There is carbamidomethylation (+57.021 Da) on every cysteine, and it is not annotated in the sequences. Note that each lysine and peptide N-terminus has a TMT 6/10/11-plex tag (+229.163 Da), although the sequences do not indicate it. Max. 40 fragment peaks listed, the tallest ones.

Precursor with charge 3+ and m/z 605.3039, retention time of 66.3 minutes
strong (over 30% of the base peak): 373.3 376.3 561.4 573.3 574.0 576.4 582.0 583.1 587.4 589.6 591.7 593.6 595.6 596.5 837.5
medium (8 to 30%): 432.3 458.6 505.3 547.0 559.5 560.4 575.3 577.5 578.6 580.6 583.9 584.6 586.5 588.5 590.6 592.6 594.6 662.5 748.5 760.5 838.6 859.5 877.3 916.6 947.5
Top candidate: YLGVSDGNM(+15.99)AEGSLR [60%]
Peak annotations: y4 432.3 | y5 561.4 | b9++ 591.7 | b4 662.5

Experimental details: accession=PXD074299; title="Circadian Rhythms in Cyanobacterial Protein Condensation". Sample origin: Synechococcus elongatus PCC 7942 = FACHB-805. Conditions of this sample: strain: PCC 7942; time: dawn; extract: insoluble pellet fraction. Digest: trypsin. Setup: Orbitrap Fusion Lumos, CID. Expect fragment mass errors of up to 0.5 m/z.